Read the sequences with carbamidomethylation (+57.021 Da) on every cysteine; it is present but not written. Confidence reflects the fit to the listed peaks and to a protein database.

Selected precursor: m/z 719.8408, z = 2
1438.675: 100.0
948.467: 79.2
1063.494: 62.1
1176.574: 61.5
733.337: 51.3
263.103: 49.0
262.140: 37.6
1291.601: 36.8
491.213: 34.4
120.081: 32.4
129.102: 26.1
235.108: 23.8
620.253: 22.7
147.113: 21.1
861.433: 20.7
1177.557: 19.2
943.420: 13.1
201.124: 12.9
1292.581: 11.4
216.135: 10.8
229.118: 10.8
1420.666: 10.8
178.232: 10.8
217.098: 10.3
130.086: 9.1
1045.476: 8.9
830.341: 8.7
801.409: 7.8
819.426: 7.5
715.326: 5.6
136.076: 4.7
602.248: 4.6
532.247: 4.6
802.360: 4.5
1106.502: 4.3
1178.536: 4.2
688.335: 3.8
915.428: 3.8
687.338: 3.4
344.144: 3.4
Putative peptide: FDLDSKLENDDK (near certain)
PTMs: none
Calculated mass: 1437.6624 Da
Share of listed intensity explained: 87%
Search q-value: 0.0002
From protein: Iron-sulfur cluster assembly 2 homolog, mitochondrial (LOC113493014, A0A7E5VE71)
Position in protein: 72-83
Species: Trichoplusia ni
Observed mass: 1437.667 Da
Order not fixed by the main ion series: N9-D10
Interpreted peaks: 120.081 is imm F; 129.102 is y1-H2O; 130.086 is y1-NH3; 147.113 is y1; 201.124 is int(DL-CO); 216.135 is int(SK); 229.118 is int(DL); 235.108 is a2; 262.140 is y2; 263.103 is b2; 344.144 is int(DLD); 491.213 is b4; 532.247 is y9²⁺; 602.248 is y5-H2O; 620.253 is y5; 688.335 is b6-H2O; 715.326 is y6-H2O; 733.337 is y6; 801.409 is b7-H2O; 819.426 is b7; 861.433 is y7; 948.467 is b8; 1045.476 is b9-NH3; 1063.494 is y9; 1176.574 is y10; 1291.601 is y11; 1438.675 is precursor

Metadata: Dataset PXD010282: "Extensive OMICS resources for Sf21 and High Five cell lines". Species in the dataset: Spodoptera frugiperda and Trichoplusia ni. Conditions of this sample: strain: High Five; material: cells; extract: tryptic peptides, high pH reversed-phase prefractionated; method: MaxQuant Andromeda peak list, HCD FTMS. The peptides come from proteins digested with trypsin. Note that fragments of known charge are reported as if singly charged.